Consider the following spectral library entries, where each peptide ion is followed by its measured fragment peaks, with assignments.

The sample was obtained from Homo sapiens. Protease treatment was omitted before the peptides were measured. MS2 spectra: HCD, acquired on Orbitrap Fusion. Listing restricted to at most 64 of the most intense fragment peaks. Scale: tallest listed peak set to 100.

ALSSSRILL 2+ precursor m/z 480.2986
- 84.044/3%
- 84.081/4%
- 86.096/81% "imm. L/I"
- 86.162/3%
- 101.071/5%
- 102.055/2%
- 110.071/10%
- 115.086/2%
- 120.081/9%
- 129.102/5%
- 132.102/14% "y1"
- 143.118/4%
- 147.076/2% "SS-CO internal"
- 157.134/58% "a2"
- 173.129/6% "LS-CO internal"
- 173.480/2%
- 175.071/3% "SS internal"
- 185.129/28% "b2"
- 187.144/38%
- 201.124/4% "LS internal"
- 215.139/15%
- 219.134/4%
- 227.114/6%
- 245.186/5% "y2"
- 267.109/2%
- 272.161/4% "b3"
- 314.146/2%
- 358.209/2% "b7++"
- 362.207/2%
- 372.688/3%
- 388.238/3% "y7++"
- 398.204/4%
- 400.753/3%
- 401.178/6%
- 405.745/3% "b8-H2O++"
- 414.750/7% "b8++"
- 418.205/7% "SSSR internal"
- 456.237/2%
- 462.287/4%
- 471.292/21% "precursor-H2O++"
- 484.230/2%
- 503.294/2%
- 514.372/2% "y4"
- 526.262/5%
- 531.289/3%
- 597.300/7%
- 601.404/7% "y5"
- 602.326/5% "b6"
- 612.409/2%
- 613.273/2%
- 616.378/2%
- 644.373/6%
- 662.384/5%
- 687.415/2% "a7"
- 688.435/16% "y6"
- 715.410/11% "b7"
- 739.445/3%
- 741.448/4%
- 744.367/22%
- 745.427/3%
- 757.457/4% "y7-H2O"
- 775.467/100% "y7"
- 785.451/3%
- 828.491/11% "b8"
Match confidence: very high, 99%

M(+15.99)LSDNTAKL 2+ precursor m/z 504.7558
- 84.044/4%
- 84.081/39% "imm. K-NH3"
- 86.096/25% "imm. L/I"
- 87.055/5% "imm. N"
- 101.071/4%
- 110.071/7%
- 118.086/5%
- 124.112/5%
- 129.102/100%
- 129.108/3%
- 130.032/3%
- 132.102/6% "y1"
- 141.102/6%
- 147.113/3%
- 148.043/3%
- 167.055/5%
- 169.133/35%
- 173.128/6%
- 173.485/11%
- 197.128/7% "b2-CH4SO"
- 200.139/9% "AK internal"
- 211.108/4%
- 216.098/4% "NT internal"
- 225.171/3%
- 233.132/61% "a2"
- 243.171/5% "y2-NH3"
- 260.197/24% "y2"
- 261.127/22% "b2"
- 299.062/7%
- 301.059/3%
- 313.116/3%
- 331.234/8% "y3"
- 348.159/3% "b3"
- 400.147/6%
- 416.214/5%
- 418.158/5% "SDNT internal"
- 418.996/13%
- 432.282/3% "y4"
- 432.775/4%
- 439.209/6% "b8++"
- 441.713/3%
- 448.259/8%
- 463.750/3%
- 471.183/5%
- 472.756/35% "precursor-CH4SO++"
- 489.056/8%
- 489.194/3%
- 495.750/15% "precursor-H2O++"
- 513.233/4% "b5-CH4SO"
- 523.215/6%
- 541.226/3%
- 546.326/7% "y5"
- 661.352/9% "y6"
- 667.304/4%
- 685.316/9% "b7-CH4SO"
- 730.373/6% "y7-H2O"
- 731.303/6% "b7-H2O"
- 732.292/4% "b7-NH3"
- 739.411/3%
- 748.383/64% "y7"
- 749.313/9% "b7"
- 771.381/3%
- 861.469/10% "y8"
- 871.452/8%
Match confidence: very high, 99%

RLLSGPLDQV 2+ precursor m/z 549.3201
- 84.045/18% "imm. Q-NH3"
- 84.081/16%
- 86.097/100% "imm. L/I"
- 101.071/22% "imm. Q"
- 110.072/12%
- 115.087/7%
- 118.087/17% "y1"
- 120.081/26%
- 129.103/16%
- 132.103/10%
- 133.062/10%
- 136.076/32%
- 143.119/23%
- 171.114/11%
- 173.130/17%
- 183.114/11%
- 187.145/50%
- 199.182/12%
- 201.125/11%
- 207.114/7%
- 215.141/21%
- 225.172/9%
- 226.120/8%
- 227.177/7%
- 228.136/20% "y2-H2O"
- 229.120/20% "y2-NH3"
- 233.166/11%
- 244.094/16%
- 246.147/15% "y2"
- 284.127/10%
- 312.698/8% "b6++"
- 326.173/8% "PLD internal"
- 344.148/12% "y3-NH3"
- 357.216/10%
- 361.175/7% "y3"
- 383.280/16% "b3"
- 426.754/16% "b8++"
- 436.241/44%
- 470.224/13%
- 470.312/14% "b4"
- 490.253/18%
- 490.784/32% "b9++"
- 492.235/15%
- 499.339/8% "a5"
- 526.327/8%
- 526.765/8%
- 527.335/71% "b5"
- 539.797/16%
- 540.319/13% "precursor-H2O++"
- 540.814/21% "precursor-NH3++"
- 679.404/7%
- 680.404/10%
- 709.478/39% "a7"
- 732.395/8%
- 737.473/64% "b7"
- 741.433/17%
- 765.468/8%
- 851.439/10%
- 852.501/62% "b8"
- 863.437/10%
- 871.474/24%
- 881.463/31%
- 882.465/57%
- 980.559/19% "b9"
Match confidence: very high, 99%

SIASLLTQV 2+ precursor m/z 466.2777
- 84.044/13% "imm. Q-NH3"
- 86.096/51% "imm. L/I"
- 87.055/4%
- 101.071/12% "imm. Q"
- 118.086/28% "y1"
- 119.081/5%
- 128.107/5%
- 129.066/3%
- 159.076/2% "AS internal"
- 173.129/100% "a2"
- 173.478/2%
- 183.113/9% "b2-H2O"
- 187.144/3% "LT-CO internal"
- 197.129/3% "LT-H2O internal"
- 201.124/46% "b2"
- 212.103/6% "TQ-H2O internal"
- 215.139/4% "LT internal"
- 228.134/16% "y2-H2O"
- 229.118/16% "y2-NH3"
- 230.114/13% "TQ internal"
- 246.145/11% "y2"
- 254.150/14% "b3-H2O"
- 269.113/5%
- 272.161/15% "b3"
- 286.140/3%
- 296.197/2% "SLL-H2O internal"
- 314.208/2% "SLL internal"
- 323.172/3%
- 330.166/7% "y3-NH3"
- 334.703/5%
- 341.182/10% "b4-H2O"
- 343.708/3%
- 347.193/16% "y3"
- 355.198/3%
- 359.193/7% "b4"
- 383.229/3%
- 385.245/4% "IASL internal"
- 397.245/3%
- 398.732/8%
- 426.272/3%
- 436.256/6%
- 444.282/3% "a5"
- 448.759/2%
- 454.266/14% "b5-H2O"
- 457.272/4% "precursor-H2O++"
- 460.277/7% "y4"
- 468.281/4%
- 472.277/7% "b5"
- 486.292/4%
- 567.350/10% "b6-H2O"
- 573.361/3% "y5"
- 585.361/12% "b6"
- 596.340/5%
- 614.350/4%
- 650.387/3%
- 660.393/4% "y6"
- 668.397/8% "b7-H2O"
- 686.409/5% "b7"
- 696.393/4%
- 713.419/5% "y7-H2O"
- 714.411/4%
- 731.429/18% "y7"
- 796.456/6% "b8-H2O"
- 814.466/9% "b8"
Match confidence: very high, 99%